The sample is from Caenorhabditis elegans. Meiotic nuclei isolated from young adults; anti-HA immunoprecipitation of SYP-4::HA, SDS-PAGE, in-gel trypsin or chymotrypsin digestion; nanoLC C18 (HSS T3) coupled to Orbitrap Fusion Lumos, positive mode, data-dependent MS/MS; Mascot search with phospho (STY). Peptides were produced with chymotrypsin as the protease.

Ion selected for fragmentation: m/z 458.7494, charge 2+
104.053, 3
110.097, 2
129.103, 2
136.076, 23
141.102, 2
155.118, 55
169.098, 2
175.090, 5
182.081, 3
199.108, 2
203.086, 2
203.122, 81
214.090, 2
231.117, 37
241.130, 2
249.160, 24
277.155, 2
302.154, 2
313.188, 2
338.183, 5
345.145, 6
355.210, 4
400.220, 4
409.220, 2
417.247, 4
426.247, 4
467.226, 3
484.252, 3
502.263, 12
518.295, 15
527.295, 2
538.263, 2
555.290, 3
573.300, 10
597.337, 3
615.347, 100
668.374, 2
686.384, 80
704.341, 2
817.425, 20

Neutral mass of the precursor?
Applying (m/z − 1.00728) × 2 yields 915.484 Da.

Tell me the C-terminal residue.
Leucine or isoleucine, written L/I.

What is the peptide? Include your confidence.
- VMAPTREL (near certain)

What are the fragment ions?
417.25 y3, 518.30 y4, 615.35 y5, 686.38 y6, 817.43 y7, 409.22 y7²⁺, 231.12 b2, 302.15 b3, 400.22 y3-NH3, 597.34 y5-H2O, 668.37 y6-H2O, 203.12 a2, 141.10 AP-CO internal, 169.10 AP internal, 175.09 MA-CO internal, 199.11 PT internal, 203.09 MA internal, 355.21 PTR internal, 426.25 APTR internal, 484.25 PTRE internal, 104.05 imm(M)